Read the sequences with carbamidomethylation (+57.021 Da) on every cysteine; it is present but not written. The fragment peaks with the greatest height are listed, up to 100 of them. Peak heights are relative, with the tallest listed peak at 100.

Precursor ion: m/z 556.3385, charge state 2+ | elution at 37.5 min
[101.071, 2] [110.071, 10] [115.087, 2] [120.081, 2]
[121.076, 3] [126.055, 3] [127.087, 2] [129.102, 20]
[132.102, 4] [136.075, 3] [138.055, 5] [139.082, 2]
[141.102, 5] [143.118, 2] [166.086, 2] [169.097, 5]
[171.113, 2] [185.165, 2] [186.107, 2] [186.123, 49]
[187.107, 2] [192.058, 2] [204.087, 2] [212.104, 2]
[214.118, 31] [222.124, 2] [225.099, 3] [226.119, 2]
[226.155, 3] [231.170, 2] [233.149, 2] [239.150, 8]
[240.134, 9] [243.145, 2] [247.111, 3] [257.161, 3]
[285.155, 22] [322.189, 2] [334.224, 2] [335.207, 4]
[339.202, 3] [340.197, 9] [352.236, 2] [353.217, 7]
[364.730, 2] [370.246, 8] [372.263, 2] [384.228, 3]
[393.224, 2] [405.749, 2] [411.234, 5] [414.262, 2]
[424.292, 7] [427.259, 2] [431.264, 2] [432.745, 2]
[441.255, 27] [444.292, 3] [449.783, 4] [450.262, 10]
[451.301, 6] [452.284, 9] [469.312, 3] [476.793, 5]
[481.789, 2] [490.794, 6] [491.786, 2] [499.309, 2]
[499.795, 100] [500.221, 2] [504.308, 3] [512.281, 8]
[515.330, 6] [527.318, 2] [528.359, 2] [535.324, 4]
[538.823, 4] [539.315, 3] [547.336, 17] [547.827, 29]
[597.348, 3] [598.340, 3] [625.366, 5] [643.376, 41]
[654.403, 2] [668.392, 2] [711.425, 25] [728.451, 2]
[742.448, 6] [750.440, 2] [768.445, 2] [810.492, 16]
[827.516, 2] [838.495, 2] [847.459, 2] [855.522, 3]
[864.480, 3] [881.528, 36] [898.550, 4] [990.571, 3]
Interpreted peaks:
ion	m/z
y1 +L	132.102
y2 +V	231.170
y4 +GR	444.292
y5 +A	515.330
y7 +GR	728.451
y7++	364.730
y8 +V	827.516
y8++	414.262
y9 +A	898.550
y9++	449.783
y10++ +V	499.309
b2 +NV	214.118
b3 +A	285.155
b4 +V	384.228
b6 +GR	597.348
b7 +A	668.392
b9++ +GR	441.255
b10++ +V	490.794
y3-NH3	370.246
y4-NH3	427.259
y6-NH3	654.403
y7-NH3	711.425
y8-NH3	810.492
y8-NH3++	405.749
y9-NH3	881.528
b9-NH3	864.480
b9-NH3++	432.745
b10-H2O++	481.789
a2	186.123
a3	257.161
prec-H2O++	547.336
prec-NH3++	547.827
int VA-CO	143.118
int VA	171.113
Candidate peptides:
1) NVAVGRAGRVL | confident, 99%
Formula: C47H86N18O13
Explained intensity: 46%
Cleavages seen: 8 of 10
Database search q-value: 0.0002

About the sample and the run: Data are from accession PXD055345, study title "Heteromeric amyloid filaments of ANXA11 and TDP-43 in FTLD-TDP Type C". Species sampled: Homo sapiens. Experimental condition: material: prefrontal cortex, sarkosyl-insoluble filament extract; clinical group: FTLD-TDP type C; extract: sarkosyl-insoluble, chymotrypsin digest; fraction: 4. The digest was prepared with chymotrypsin. MS2 spectra: HCD, acquired on Q Exactive Plus.